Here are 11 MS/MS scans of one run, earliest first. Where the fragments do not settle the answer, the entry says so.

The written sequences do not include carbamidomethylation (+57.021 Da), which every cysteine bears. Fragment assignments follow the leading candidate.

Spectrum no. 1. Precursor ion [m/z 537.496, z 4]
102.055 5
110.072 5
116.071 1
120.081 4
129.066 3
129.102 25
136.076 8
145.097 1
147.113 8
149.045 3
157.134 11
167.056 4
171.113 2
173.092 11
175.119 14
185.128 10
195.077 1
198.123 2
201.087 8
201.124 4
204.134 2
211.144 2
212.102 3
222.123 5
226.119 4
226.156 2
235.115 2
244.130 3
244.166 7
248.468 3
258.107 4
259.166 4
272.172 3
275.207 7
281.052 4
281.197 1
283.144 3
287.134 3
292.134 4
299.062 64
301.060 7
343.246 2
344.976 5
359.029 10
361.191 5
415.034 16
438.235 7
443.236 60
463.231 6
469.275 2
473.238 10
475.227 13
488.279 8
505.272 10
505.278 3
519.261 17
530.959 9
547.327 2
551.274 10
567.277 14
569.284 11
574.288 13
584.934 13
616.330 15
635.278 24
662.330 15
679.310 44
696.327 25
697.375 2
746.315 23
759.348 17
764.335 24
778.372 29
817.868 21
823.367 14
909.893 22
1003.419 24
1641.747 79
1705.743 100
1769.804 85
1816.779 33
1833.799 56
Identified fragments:
102.055 imm E
129.102 y1-H2O
136.076 imm Y
147.113 y1
157.134 a2
185.128 b2
275.207 y2
438.235 y3
567.277 y4
696.327 y5
778.372 y6-NH3
1641.747 y13-CH4SO
1705.743 y13
1769.804 y14-CH4SO
1816.779 y14-NH3
1833.799 y14
Match: LAEQAERYDEM(+15.99)VEEM(+31.99)KK
How sure: 90%
Monoisotopic mass: 2145.9558 Da | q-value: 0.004 | Protein: 14-3-3-like protein (P52908) | Protein positions: 14-30

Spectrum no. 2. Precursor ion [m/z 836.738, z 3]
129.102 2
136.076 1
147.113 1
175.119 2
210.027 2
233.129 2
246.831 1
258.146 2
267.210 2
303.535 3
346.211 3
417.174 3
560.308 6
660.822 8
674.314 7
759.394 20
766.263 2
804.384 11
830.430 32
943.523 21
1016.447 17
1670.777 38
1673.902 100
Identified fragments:
129.102 y1-H2O
136.076 imm Y
147.113 y1
258.146 y2-NH3
346.211 y3
560.308 y5
674.314 b12++
759.394 y7
830.430 y8
943.523 y9
1016.447 b9
Match: (+27.99)-VKADRDESSPYAAM(+15.99)LAAQDVAQK
How sure: 35%

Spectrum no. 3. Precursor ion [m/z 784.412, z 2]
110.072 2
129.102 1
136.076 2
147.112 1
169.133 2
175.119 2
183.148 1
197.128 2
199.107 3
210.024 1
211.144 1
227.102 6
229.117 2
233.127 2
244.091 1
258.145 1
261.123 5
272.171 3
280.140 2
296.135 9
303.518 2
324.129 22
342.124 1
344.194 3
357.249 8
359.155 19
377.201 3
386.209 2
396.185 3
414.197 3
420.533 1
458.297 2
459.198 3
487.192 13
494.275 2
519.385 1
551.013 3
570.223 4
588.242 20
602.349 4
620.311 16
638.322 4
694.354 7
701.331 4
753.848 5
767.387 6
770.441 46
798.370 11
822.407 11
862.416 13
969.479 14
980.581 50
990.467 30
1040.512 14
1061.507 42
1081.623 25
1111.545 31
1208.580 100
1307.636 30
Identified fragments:
110.072 imm H
129.102 y1-H2O
136.076 imm Y
147.112 y1
296.135 a3
324.129 b3
357.249 y3
414.197 PAGST internal
458.297 y4
459.198 a4
487.192 b4
588.242 b5
602.349 y6
770.441 y8
798.370 b7
980.581 y10
1081.623 y11
Match: (+27.99)-TGHYTPIPAGSTPLK
How sure: 80%

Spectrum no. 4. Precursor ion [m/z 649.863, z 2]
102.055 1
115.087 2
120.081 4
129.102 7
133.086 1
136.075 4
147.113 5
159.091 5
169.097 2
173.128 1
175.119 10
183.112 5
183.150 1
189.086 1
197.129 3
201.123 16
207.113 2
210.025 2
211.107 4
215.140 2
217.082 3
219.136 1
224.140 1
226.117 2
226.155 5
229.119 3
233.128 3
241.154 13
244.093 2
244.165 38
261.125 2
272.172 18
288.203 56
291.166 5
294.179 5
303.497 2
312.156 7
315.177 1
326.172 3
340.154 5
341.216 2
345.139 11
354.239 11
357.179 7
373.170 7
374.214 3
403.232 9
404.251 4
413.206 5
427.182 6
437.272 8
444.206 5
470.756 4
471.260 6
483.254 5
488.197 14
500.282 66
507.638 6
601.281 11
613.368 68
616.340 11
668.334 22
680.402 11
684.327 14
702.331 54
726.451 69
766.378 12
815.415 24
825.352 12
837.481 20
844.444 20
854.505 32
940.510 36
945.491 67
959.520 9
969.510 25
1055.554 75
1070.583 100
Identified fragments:
102.055 imm E
129.102 y1-H2O
147.113 y1
226.155 y2-H2O
241.154 b2
244.165 y2
354.239 b3
357.179 y6-H2O++
373.170 DEK internal
437.272 b4-H2O
488.197 DEKD internal
616.340 y5
844.444 y7
945.491 y8
1055.554 b9
Match: (+27.99)-VLLTLDEKDPK
How sure: 75%

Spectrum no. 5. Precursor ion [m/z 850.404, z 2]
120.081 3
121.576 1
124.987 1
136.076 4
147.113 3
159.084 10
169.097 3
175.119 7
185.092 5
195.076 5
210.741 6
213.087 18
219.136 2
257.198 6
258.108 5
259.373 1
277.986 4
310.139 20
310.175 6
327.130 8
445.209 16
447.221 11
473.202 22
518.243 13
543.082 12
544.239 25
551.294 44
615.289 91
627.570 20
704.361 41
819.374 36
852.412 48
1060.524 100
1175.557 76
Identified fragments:
136.076 imm Y
147.113 y1
185.092 a2
195.076 b2-H2O
213.087 b2
310.139 b3
445.209 a4
473.202 b4
518.243 y4
544.239 b5
551.294 y5-CH4SO
615.289 y5
Match: (+27.99)-SPPYALDALEPHM(+15.99)SK
How sure: 90%
Monoisotopic mass: 1698.7923 Da | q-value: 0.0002

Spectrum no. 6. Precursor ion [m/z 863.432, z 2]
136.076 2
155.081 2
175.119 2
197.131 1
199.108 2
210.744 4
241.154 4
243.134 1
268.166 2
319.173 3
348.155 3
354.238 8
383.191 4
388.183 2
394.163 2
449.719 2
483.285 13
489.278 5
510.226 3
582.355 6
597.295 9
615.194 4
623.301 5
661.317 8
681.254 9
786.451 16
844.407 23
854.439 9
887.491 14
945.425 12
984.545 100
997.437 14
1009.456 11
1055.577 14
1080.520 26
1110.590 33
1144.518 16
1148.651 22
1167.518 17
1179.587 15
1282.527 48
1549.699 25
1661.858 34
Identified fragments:
175.119 y1
241.154 b2
354.238 b3
483.285 b4
489.278 y4
582.355 b5
661.317 y6
854.439 precursor-H2O++
945.425 y8
1080.520 y10-CH4SO
1144.518 y10
1179.587 y11-CH4SO
Match: (+27.99)-LVLEVAQHM(+15.99)GDNTVR
How sure: 40%

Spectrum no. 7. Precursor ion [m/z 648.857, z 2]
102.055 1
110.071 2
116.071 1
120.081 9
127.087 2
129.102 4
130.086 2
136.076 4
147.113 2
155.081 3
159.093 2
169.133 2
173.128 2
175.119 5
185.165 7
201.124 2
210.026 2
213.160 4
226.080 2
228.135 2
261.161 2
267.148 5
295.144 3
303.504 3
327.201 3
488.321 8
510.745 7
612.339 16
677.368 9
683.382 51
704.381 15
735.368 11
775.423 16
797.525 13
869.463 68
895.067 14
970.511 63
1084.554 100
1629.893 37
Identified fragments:
159.093 imm W
175.119 y1
185.165 a2
213.160 b2
228.135 LN internal
327.201 b3
683.382 y6
869.463 y7
970.511 y8
1084.554 y9
Match: VLNTWAD(-18.01)IINR
How sure: 85%
Monoisotopic mass: 1295.6986 Da | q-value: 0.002 | Protein: Photosystem II protein D1 (psbA, P07753) | Protein positions: 313-323

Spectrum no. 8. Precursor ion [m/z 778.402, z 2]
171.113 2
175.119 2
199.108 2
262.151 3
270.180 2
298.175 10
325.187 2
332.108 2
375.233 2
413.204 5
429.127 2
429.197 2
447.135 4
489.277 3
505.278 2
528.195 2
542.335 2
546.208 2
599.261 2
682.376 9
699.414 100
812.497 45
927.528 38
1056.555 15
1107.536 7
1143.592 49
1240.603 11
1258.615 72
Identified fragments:
171.113 a2
175.119 y1
199.108 b2
262.151 y2
270.180 a3
298.175 b3
325.187 PLN internal
332.108 DSE internal
375.233 y3
413.204 b4
447.135 DSED internal
489.277 y4
682.376 y6-NH3
699.414 y6
812.497 y7
927.528 y8
1056.555 y9
1143.592 y10
1240.603 y11-H2O
1258.615 y11
Match: (+27.99)-GIVDSEDLPLNISR
How sure: 85%
Monoisotopic mass: 1554.7890 Da | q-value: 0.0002 | Protein: Histidine kinase/HSP90-like ATPase domain-containing protein (CHLRE_09g386750v5, A8J1U1) | Protein positions: 360-373

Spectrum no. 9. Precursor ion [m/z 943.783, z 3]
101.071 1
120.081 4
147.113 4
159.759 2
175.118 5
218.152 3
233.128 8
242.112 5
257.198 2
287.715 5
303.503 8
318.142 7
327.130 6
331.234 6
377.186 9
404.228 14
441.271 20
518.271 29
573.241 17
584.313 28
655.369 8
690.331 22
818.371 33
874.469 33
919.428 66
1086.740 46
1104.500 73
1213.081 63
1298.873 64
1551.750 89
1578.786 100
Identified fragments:
101.071 imm Q
120.081 imm F
147.113 y1
218.152 y2
242.112 b3
318.142 GPY internal
327.130 PDN internal
404.228 y3
518.271 y4
573.241 b6-NH3
690.331 y6
818.371 y8
919.428 y9
1104.500 y11
1213.081 y22++
1578.786 b14
Match: SGPYGQIFRPDNFVFGQTGAGN(+0.98)NWAK
How sure: 80%
Also possible: SGPYGQIFRPDNFVFGQTGAGNN(+0.98)WAK (confidence 5%)
Same sequence; the site is what is uncertain.
Protein: Tubulin beta-1/beta-2 chain (TUBB1, P04690) | Protein positions: 78-103

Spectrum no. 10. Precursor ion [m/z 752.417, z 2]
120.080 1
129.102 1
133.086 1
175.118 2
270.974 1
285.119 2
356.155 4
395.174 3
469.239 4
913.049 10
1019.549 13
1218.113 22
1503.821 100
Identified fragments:
175.118 y1
285.119 b4
356.155 b5
469.239 b6
1503.821 precursor
Match: (+27.99)-GAAGALLVYDITRR
How sure: 35%

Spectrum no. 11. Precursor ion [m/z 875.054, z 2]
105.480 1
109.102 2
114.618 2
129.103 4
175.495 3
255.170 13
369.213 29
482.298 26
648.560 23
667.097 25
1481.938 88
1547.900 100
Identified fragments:
129.103 y1-H2O
255.170 b2
369.213 b3
482.298 b4
Match: (+27.99)-LINLLGVKQLIVGVNK
How sure: 40%

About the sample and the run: The sample was obtained from Chlamydomonas reinhardtii. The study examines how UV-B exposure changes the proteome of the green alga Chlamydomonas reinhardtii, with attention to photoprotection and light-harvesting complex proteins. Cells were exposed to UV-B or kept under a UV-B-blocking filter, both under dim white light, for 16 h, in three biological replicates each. The proteins had been digested by trypsin. Measurements were performed with Q Exactive HF as the instrument.